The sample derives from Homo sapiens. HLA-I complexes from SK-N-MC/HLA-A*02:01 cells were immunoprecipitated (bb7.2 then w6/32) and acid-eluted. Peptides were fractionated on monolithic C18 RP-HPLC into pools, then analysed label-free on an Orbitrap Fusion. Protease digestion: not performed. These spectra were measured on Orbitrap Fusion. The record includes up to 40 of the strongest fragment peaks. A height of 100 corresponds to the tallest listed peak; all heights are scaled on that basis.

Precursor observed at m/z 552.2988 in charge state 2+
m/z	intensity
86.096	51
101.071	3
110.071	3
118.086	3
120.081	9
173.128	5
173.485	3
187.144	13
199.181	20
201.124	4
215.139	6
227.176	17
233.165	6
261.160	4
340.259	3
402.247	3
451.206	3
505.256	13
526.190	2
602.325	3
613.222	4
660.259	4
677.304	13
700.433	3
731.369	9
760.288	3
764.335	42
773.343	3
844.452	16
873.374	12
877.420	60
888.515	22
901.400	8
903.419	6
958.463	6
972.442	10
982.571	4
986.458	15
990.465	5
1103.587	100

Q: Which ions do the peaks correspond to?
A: 505.256 y5, 677.304 y7 +GD, 764.335 y8 +S, 877.420 y9 +L, 227.176 b2 +LL, 340.259 b3 +L, 982.571 b10, 199.181 a2, 1103.587 precursor, 173.128 int. LS-CO, 201.124 int. LS, 86.096 Imm-L/I

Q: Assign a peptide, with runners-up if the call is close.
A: LLLSGDGAVRC
Confidence in the match: near certain
Runners-up: -

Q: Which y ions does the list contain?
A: y5, y7, y8 and y9.